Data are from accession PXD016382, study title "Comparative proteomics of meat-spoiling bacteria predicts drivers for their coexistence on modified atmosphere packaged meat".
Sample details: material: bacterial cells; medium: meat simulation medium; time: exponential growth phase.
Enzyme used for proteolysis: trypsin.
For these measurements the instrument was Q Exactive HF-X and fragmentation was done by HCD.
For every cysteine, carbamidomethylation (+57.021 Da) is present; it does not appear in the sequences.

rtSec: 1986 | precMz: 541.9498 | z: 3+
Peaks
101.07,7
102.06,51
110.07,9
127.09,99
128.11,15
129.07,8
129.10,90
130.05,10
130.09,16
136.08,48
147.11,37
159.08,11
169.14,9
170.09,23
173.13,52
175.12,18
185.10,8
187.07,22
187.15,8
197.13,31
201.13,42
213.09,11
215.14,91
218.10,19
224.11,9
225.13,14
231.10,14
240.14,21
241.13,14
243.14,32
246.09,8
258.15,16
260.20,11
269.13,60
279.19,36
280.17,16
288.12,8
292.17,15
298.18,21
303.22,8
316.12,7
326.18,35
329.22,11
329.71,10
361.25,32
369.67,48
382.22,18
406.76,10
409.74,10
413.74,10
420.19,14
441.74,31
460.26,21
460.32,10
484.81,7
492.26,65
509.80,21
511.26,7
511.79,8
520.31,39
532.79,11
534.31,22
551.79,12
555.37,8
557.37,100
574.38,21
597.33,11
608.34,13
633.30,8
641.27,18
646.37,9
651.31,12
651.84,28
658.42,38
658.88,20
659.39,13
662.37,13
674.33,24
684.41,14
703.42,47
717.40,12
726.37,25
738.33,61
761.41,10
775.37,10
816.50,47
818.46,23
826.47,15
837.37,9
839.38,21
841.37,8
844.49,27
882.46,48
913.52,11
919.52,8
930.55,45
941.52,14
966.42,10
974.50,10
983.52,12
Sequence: YKEETEGETPVTIK
Probability: 0.99
PTMs: none
Calculated monoisotopic mass: 1622.8039 Da
Intensity explained: 25%
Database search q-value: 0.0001
Taxon: Carnobacterium divergens
Neutral mass: 1622.828 Da
Fragment ions:
ion	m/z
y5	557.37
y1-H2O	129.10
imm(E)	102.06
imm(Y)	136.08
y6	658.42
y1	147.11
y5 2+	279.19
y3	361.25
y8	844.49
y1-NH3	130.09
y8-H2O	826.47
b2	292.17
b5	651.31
y2	260.20
y6 2+	329.71
b8	966.42
y4	460.32
y8-H2O 2+	413.74
b7	837.37
b5-H2O	633.30